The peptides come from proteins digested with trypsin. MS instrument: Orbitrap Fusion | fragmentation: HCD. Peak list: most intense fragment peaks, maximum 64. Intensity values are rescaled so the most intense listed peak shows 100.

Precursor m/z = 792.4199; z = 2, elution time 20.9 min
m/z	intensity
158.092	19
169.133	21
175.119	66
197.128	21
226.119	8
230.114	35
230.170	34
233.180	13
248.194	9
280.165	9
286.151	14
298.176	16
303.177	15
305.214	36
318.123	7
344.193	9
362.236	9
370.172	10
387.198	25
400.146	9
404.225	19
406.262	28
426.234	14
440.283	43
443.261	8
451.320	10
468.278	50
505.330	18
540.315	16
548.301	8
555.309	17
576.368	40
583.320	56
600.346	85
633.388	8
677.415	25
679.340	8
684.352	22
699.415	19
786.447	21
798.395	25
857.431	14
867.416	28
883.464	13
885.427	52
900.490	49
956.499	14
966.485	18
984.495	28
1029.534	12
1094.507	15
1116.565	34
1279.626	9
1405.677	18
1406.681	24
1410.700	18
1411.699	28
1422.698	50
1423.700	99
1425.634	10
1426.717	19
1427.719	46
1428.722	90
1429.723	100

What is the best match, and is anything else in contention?
[TMTpro]-YSENSVPVTQR - very high, 99%

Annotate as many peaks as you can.
600.346 (y5), 175.119 (y1), 583.320 (y5-NH3), 885.427 (b5), 468.278 (b1), 900.490 (y8), 440.283 (a1), 305.214 (cleaved tag), 230.114 (int. TQ), 1116.565 (y10), 984.495 (b6), 867.416 (b5-H2O), 387.198 (y3-NH3), 798.395 (b4), 684.352 (b3), 786.447 (y7), 169.133 (int. VP-CO), 197.128 (int. VP), 699.415 (y6), 404.225 (y3), 158.092 (y1-NH3), 966.485 (b6-H2O), 555.309 (b2), 298.176 (int. PVT), 303.177 (y2), 857.431 (a5), 286.151 (y2-NH3), 956.499 (a6), 426.234 (int. PVTQ), 883.464 (y8-NH3), 1029.534 (y9), 280.165 (int. PVT-H2O)

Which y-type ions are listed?
y1, y2, y3, y5, y6, y7, y8, y9 and y10.

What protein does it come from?
RGD1566320 (Predicted) (Smim26, A6K766), residues 81 to 91.

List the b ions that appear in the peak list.
b1, b2, b3, b4, b5 and b6.